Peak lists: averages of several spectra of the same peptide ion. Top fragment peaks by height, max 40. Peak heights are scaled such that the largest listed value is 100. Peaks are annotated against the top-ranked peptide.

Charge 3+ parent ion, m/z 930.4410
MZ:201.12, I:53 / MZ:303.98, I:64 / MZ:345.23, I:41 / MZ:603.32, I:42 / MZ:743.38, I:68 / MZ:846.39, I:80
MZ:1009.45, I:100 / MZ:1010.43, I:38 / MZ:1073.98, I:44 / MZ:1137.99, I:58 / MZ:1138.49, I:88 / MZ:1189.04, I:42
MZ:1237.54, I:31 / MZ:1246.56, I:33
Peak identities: y3 +AVR (345.23), y11^2 (603.32), y16^2 (846.39), y20^2 (1009.45), y21^2 +E (1073.98), y23^2 +GA (1137.99), b2 +TV (201.12), y23^2+i (1138.49)
Plausible peptides: {"TVVNTGAEGGPDAENGDTGQFVRGDAVR": "90%"}
PTMs: none | Monoisotopic mass: 2788.3012 Da | Explained intensity: 65% | Bonds covered: 7 of 27 | Source protein: Antigen 43 (flu, P39180) | Protein positions: 186-213 | Species: Escherichia coli | Stretches of unproven order: T1-V2, V3-T5, G6-A7, G9-D12, A13-D17, T18-D25, A26-R28

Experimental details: Source organism: Escherichia coli. The peptide ions were fragmented by HCD.